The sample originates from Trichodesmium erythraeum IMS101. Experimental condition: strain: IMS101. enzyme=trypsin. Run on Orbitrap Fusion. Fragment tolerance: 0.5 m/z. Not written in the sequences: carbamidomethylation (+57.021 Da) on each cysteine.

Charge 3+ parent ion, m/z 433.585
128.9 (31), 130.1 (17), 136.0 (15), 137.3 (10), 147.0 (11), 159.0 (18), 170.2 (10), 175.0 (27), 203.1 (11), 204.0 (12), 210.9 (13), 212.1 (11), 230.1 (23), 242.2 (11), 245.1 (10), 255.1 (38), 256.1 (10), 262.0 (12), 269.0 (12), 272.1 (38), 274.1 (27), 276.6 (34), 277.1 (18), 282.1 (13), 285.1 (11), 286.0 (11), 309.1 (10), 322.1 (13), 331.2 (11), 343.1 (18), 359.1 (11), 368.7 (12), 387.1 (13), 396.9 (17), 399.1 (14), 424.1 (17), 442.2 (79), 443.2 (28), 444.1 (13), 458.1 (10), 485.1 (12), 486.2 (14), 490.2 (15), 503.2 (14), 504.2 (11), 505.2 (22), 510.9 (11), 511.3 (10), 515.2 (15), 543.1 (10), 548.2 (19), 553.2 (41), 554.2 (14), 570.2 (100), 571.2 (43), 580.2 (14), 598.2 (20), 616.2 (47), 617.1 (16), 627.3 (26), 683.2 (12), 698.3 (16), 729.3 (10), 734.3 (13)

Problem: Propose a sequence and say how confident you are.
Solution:
1. TKTGDIIQGLPR, 0.99

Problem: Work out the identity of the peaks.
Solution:
175.0	y1
230.1	b2
255.1	y2-NH3
272.1	y2
331.2	b3
442.2	y4
443.2	y4 isotope
486.2	b5-NH3
503.2	b5
553.2	y5-NH3
554.2	y5-NH3 isotope
570.2	y5
571.2	y5 isotope
616.2	b6
617.1	b6 isotope
729.3	b7

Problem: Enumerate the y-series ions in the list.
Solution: y1, y2, y4 and y5.

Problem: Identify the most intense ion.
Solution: That's y5 at m/z 570.2, in other words the last 5 residues (QGLPR), charge 1+.